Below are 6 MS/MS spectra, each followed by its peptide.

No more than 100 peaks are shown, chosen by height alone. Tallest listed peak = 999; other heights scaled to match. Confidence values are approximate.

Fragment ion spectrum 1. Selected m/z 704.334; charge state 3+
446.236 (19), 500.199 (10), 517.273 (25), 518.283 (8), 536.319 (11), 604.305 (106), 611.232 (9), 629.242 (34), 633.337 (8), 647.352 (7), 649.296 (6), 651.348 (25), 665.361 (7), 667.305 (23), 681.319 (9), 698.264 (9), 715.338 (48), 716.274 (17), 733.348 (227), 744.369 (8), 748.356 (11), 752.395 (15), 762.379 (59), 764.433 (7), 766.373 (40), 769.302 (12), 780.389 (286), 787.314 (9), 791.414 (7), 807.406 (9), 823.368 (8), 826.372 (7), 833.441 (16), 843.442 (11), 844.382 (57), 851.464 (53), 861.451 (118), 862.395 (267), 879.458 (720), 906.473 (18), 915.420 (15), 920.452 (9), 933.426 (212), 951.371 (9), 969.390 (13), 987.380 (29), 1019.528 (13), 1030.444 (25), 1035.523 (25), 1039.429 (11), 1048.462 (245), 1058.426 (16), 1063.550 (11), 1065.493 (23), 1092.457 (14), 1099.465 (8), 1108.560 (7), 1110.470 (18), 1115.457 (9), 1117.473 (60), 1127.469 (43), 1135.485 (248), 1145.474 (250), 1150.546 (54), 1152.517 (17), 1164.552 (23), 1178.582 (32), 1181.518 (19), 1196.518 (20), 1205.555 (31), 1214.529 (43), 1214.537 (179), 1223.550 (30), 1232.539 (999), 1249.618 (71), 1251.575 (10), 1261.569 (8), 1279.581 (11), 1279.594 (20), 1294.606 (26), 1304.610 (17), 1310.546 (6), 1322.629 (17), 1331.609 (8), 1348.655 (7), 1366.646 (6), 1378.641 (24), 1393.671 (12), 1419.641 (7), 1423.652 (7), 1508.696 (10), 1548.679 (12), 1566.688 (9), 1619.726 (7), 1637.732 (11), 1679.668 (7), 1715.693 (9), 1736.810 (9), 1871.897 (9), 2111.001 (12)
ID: SHVIVDEVPSDAEESAAEAR [very strong]
Explained peaks:
ion	m/z
y4	446.236
int. PSDAE	500.199
y5	517.273
b5	536.319
y6	604.305
int. PSDAEE	629.242
b6-H2O	633.337
b6	651.348
y7-H2O	715.338
y7	733.348
a7	752.395
b7-H2O	762.379
b7	780.389
y8-H2O	844.382
a8	851.464
b8-H2O	861.451
y8	862.395
b8	879.458
y9-H2O	915.420
y9	933.426
y10-H2O	1030.444
y10	1048.462
b10	1063.550
y11-H2O	1117.473
y11	1135.485
y12-H2O	1214.529
y12	1232.539
b12	1249.618
y13	1331.609
b13	1378.641
b17	1736.810
precursor	2111.001

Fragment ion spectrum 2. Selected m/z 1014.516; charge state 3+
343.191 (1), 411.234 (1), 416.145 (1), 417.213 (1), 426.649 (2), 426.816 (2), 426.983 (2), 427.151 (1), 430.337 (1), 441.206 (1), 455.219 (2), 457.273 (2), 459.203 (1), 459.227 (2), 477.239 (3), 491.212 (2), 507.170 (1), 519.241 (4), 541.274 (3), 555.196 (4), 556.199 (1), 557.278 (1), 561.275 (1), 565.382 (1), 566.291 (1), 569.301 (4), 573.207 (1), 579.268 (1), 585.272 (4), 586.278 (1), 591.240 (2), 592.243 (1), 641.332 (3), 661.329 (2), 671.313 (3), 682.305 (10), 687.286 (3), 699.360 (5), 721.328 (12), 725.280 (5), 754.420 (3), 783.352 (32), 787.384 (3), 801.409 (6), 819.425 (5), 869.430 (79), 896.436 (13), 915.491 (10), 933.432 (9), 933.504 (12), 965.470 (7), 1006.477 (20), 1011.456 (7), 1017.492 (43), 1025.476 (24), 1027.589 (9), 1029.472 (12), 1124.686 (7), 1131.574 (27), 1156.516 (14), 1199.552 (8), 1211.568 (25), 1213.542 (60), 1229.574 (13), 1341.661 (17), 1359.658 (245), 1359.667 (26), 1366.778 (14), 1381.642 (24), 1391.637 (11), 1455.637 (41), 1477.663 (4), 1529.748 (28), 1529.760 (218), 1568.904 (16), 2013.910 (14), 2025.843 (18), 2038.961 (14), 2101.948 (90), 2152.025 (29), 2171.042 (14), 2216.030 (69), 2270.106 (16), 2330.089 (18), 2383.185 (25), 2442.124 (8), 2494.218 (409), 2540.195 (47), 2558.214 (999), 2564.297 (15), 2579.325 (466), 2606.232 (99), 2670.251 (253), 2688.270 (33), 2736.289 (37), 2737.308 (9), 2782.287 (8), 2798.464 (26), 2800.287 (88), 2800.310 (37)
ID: ELGYPVLVRPSYVLGGQGMEITYNEEK [strong]
Explained peaks:
ion	m/z
y4	519.241
b6-H2O	641.332
y5	682.305
b7-H2O	754.420
y6	783.352
y7	896.436
y8	1025.476
b9	1027.589
y9	1156.516
y10	1213.542
y13	1455.637
y19	2171.042
y20	2270.106
y21	2383.185
y23	2579.325

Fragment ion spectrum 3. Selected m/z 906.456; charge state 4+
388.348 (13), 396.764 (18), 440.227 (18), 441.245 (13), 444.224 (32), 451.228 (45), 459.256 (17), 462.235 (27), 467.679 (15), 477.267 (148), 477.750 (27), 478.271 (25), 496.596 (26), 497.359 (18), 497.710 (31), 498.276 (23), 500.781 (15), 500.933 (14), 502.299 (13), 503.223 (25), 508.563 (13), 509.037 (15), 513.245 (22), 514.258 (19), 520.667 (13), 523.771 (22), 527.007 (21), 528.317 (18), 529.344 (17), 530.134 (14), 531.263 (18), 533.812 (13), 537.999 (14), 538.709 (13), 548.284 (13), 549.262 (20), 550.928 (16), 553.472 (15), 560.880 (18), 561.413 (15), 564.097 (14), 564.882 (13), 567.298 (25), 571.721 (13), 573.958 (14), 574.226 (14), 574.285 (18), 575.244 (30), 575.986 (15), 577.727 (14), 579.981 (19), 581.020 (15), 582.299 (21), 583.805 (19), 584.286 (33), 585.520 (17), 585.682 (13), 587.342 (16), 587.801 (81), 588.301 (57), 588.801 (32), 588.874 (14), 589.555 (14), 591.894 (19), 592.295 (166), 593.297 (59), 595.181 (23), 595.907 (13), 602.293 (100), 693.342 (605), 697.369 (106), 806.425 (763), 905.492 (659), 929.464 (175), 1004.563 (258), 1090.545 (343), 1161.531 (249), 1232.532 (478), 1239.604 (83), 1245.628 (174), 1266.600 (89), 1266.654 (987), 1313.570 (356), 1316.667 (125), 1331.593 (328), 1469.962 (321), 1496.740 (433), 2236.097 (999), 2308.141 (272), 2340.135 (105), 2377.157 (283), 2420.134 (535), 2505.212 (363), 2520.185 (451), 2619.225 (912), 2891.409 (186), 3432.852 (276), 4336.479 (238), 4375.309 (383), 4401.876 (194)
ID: FGVSASAPVMVAGAAAGGPAAEEKTEFDVVLTDVGSSK [strong]
Explained peaks:
ion	m/z
b5-H2O	444.224
y5-H2O	459.256
b5	462.235
y5	477.267
y5 isotope	478.271
int. PVMVA	498.276
b6	549.262
y6-H2O	574.285
y6	592.295
y6 isotope	593.297
b7-H2O	602.293
y7	693.342
y8	806.425
y10	1004.563
b14	1245.628
y12	1266.654
b15	1316.667
y14	1496.740
y22	2236.097
b26-NH3	2340.135
b28	2619.225

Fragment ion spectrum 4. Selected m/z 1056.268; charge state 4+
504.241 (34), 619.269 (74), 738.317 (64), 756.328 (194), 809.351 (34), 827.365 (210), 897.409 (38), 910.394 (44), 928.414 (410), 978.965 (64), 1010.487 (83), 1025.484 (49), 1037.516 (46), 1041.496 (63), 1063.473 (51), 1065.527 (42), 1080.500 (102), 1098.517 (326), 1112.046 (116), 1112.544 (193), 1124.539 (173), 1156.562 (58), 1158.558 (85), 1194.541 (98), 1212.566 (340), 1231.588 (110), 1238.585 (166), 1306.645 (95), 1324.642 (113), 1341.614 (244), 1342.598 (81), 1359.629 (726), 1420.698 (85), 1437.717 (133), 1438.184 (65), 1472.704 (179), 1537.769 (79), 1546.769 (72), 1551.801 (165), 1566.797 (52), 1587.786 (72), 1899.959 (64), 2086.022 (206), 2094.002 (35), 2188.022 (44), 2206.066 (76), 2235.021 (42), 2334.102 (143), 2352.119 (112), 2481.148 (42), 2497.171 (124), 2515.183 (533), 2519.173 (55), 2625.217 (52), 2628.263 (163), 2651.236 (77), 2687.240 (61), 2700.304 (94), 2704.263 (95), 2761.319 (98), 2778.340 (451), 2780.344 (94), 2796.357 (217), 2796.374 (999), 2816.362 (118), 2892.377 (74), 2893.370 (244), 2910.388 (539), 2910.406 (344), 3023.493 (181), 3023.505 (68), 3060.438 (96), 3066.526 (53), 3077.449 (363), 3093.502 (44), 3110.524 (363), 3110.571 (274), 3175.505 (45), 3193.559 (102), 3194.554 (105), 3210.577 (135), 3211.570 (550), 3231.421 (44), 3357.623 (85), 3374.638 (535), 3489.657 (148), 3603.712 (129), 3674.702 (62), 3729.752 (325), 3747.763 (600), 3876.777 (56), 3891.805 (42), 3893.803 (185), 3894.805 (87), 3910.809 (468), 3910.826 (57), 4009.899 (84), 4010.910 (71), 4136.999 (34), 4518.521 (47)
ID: VLVYGSNDYTSINPALYEHGEINSLIFNGLTAHDENNK [very strong]
Explained peaks:
ion	m/z
y4	504.241
y5	619.269
y6-H2O	738.317
y6	756.328
y7-H2O	809.351
y7	827.365
y8-H2O	910.394
y8	928.414
y28+++	1037.516
y9	1041.496
y10-H2O	1080.500
y10	1098.517
y20++	1112.046
y20++ isotope	1112.544
y11-H2O	1194.541
y11	1212.566
y12-H2O	1341.614
y12-NH3	1342.598
y12	1359.629
y13	1472.704
y28-H2O++	1546.769
y17	1899.959
y19	2086.022
y20-NH3	2206.066
y21-H2O	2334.102
y21	2352.119
y22-H2O	2497.171
y22	2515.183
y23	2628.263
y25-H2O	2778.340
y25	2796.357
y26-H2O	2892.377
y26-NH3	2893.370
y26	2910.406
y27	3023.493
y28-NH3	3093.502
y28	3110.524
y29-H2O	3193.559
y29-H2O isotope	3194.554
y29	3211.570
y30-NH3	3357.623
y30	3374.638
y31	3489.657
y34-H2O	3729.752
y34	3747.763
y35-NH3	3893.803
y35-NH3 isotope	3894.805
y35	3910.809
y36	4009.899
y36 isotope	4010.910

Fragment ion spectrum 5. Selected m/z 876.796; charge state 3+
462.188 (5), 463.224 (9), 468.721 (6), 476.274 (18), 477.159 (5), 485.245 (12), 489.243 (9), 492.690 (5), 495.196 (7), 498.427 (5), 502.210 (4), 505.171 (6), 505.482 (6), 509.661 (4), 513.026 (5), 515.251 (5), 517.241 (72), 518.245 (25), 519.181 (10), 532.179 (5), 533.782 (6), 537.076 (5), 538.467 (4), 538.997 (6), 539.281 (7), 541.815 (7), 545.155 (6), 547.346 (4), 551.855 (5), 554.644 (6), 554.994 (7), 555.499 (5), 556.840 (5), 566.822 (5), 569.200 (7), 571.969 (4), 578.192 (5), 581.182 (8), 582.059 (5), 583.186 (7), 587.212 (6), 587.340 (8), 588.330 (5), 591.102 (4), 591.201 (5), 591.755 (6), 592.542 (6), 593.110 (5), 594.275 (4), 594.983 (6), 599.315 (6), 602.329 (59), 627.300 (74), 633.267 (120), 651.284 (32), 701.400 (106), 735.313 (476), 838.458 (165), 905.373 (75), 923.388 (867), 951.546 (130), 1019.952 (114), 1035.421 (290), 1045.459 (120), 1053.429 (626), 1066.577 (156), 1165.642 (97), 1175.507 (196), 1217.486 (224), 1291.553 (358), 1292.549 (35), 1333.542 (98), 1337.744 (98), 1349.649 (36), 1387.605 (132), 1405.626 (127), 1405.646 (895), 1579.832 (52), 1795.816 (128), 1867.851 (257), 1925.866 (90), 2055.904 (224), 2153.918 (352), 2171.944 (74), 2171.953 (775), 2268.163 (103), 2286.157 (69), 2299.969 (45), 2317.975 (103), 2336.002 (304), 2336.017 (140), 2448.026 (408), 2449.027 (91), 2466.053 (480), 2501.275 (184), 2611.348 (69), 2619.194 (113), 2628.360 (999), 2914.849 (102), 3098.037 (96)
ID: KSQIFSTAADNQTAVDIHVLQGER [strong]
Explained peaks:
ion	m/z
y8++	476.274
y4	489.243
y5	602.329
y6	701.400
y7	838.458
y8	951.546
y9	1066.577
y10	1165.642
y12	1337.744
y14	1579.832
b21	2268.163
precursor	2628.360

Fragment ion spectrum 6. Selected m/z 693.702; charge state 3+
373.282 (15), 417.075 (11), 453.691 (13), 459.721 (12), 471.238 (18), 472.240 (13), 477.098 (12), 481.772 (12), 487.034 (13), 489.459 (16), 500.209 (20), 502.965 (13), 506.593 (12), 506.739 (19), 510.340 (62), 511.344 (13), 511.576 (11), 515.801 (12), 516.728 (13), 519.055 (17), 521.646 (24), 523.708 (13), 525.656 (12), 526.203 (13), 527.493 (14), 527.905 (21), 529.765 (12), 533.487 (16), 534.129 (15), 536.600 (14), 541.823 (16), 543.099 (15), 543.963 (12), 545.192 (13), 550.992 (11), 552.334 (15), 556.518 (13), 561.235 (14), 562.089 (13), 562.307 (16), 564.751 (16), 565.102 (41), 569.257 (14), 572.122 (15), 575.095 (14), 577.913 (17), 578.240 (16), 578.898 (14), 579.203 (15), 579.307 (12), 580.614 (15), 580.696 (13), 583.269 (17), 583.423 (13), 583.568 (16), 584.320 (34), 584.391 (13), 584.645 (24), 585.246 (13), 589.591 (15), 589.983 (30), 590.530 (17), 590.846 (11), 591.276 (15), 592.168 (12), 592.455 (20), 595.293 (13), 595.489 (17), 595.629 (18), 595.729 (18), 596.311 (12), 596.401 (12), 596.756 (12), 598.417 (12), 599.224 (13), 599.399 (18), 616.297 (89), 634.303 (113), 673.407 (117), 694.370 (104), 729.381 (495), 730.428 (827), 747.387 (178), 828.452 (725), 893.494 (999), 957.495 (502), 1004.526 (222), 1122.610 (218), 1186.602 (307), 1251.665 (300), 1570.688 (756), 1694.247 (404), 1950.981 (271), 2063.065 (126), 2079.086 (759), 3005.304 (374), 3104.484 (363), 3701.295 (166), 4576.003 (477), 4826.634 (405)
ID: KGEVSDLVETQYGYHIIK [very strong]
Explained peaks:
ion	m/z
y3	373.282
int. GYHI	471.238
y4	510.340
y4 isotope	511.344
b6	616.297
y5	673.407
b7	729.381
y6	730.428
b8	828.452
y7	893.494
b9	957.495
y8-NH3	1004.526
y9	1122.610
b11	1186.602
y17	1950.981
precursor	2079.086

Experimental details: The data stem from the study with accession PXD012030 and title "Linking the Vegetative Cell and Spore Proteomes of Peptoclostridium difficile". Sample from Clostridioides difficile 630. Conditions of this sample: strain: 630; method: 15N metabolic labelling; ZIC-HILIC fractionation; nanoLC FT-ICR MS/MS. Cleaved with trypsin.